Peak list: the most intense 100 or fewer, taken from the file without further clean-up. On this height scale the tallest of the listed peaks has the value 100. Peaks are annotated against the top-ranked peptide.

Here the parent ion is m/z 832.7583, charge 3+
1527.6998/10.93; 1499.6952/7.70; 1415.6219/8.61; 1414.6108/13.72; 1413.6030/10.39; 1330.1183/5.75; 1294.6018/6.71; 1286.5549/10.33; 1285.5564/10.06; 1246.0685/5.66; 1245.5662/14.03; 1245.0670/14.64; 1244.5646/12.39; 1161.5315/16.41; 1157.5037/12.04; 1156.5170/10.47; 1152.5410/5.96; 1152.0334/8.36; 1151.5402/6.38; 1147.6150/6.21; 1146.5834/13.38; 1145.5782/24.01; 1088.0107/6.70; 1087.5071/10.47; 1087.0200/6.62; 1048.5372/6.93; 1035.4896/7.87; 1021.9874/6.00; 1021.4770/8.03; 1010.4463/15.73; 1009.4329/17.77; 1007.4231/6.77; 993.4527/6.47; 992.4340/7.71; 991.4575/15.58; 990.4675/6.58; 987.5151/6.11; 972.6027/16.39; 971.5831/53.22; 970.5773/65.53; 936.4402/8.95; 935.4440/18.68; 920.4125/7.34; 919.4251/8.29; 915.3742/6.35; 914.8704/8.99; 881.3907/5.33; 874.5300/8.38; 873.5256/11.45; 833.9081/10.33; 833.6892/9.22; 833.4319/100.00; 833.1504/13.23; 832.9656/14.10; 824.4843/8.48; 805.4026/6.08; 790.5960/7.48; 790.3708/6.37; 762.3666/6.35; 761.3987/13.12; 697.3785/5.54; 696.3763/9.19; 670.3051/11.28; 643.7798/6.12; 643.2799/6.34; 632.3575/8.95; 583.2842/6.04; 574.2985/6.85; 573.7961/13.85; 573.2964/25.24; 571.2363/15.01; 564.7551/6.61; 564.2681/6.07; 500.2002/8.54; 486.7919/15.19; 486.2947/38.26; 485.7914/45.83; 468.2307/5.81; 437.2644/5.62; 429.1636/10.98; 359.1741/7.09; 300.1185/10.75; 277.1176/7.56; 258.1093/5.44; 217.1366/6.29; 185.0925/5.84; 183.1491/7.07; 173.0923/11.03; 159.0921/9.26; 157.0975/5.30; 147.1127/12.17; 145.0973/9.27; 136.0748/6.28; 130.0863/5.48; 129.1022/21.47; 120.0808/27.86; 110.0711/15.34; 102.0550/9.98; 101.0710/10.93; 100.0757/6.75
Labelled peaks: 147.1127 (y1+) | 873.5256 (y8+) | 437.2644 (y8++) | 970.5773 (y9+) | 485.7914 (y9++) | 881.3907 (b7+) | 1009.4329 (b9+) | 1156.5170 (b10+) | 1285.5564 (b11+) | 643.2799 (b11++) | 1413.6030 (b12+) | 129.1022 (y1-H2O+) | 130.0863 (y1-NH3+) | 102.0550 (a1+) | 173.0923 (a2+) | 101.0710 (Imm-Q) | 120.0808 (Imm-F) | 486.2947 (y9++ M+1) | 486.7919 (y9++ M+2) | 643.7798 (b11++ M+1) | 874.5300 (y8+ M+1) | 971.5831 (y9+ M+1) | 1286.5549 (b11+ M+1) | 1414.6108 (b12+ M+1) | 1415.6219 (b12+ M+2)
Call: EAFDRFDGAFEQIPPMVSAIKK (90%)
Elemental formula: C114H174N28O33S; Mass error: +0.5 ppm; Explained intensity: 36%; Backbone bonds with an ion: 8 of 21; Protein: tRNA pseudouridine synthase B (truB, B2UQ50)

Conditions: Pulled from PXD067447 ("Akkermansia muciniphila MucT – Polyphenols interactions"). This one is from Akkermansia muciniphila ATCC BAA-835. Recorded for this sample: strain: MucT (ATCC BAA-835); material: cells; medium: basal medium; treatment: vehicle control; time: 12 h. The digest was prepared with trypsin. Peptides were fragmented with HCD and the spectra were recorded on Orbitrap Exploris 480.